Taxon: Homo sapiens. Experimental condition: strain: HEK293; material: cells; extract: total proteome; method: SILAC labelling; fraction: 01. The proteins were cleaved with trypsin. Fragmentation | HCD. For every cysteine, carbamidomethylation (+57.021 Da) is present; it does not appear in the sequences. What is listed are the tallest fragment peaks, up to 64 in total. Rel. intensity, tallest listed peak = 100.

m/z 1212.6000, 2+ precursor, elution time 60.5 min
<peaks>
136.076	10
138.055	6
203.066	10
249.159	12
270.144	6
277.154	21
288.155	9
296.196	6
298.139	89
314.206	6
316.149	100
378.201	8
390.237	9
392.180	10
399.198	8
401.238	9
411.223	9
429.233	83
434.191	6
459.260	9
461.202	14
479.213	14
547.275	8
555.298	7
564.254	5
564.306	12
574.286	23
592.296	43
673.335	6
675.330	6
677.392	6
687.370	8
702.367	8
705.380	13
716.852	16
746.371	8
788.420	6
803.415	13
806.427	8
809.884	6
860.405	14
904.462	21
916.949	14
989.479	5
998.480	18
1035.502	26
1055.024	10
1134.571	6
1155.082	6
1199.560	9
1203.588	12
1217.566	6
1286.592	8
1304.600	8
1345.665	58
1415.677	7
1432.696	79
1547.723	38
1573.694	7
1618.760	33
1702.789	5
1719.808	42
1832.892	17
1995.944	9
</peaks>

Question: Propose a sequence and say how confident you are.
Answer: {"DSIIYLTADSPNVMTTFRHDK": "confident, 99%"}

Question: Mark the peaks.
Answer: [(136.076, "Imm-Y"), (203.066, "b2"), (249.159, "int IY-28"), (277.154, "int IY"), (288.155, "a3"), (296.196, "int SII-18"), (298.139, "b3-18"), (314.206, "int SII"), (316.149, "b3"), (378.201, "int YLT"), (390.237, "int IIY"), (399.198, "y3"), (401.238, "a4"), (411.223, "b4-18"), (429.233, "b4"), (555.298, "y4"), (574.286, "b5-18"), (592.296, "b5"), (673.335, "y11^2"), (687.370, "b6-18"), (702.367, "y5"), (705.380, "b6"), (716.852, "y12^2"), (788.420, "b7-18"), (803.415, "y6"), (806.427, "b7"), (809.884, "y14^2"), (860.405, "y15^2"), (904.462, "y7"), (916.949, "y16^2"), (989.479, "y17-18^2"), (998.480, "y17^2"), (1035.502, "y8"), (1055.024, "y18^2"), (1134.571, "y9"), (1155.082, "y20^2"), (1203.588, "prec-18^2"), (1345.665, "y11"), (1415.677, "y12-17"), (1432.696, "y12"), (1547.723, "y13"), (1618.760, "y14"), (1702.789, "y15-17"), (1719.808, "y15"), (1832.892, "y16"), (1995.944, "y17")]

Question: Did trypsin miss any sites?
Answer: Total missed: 1 (after R18).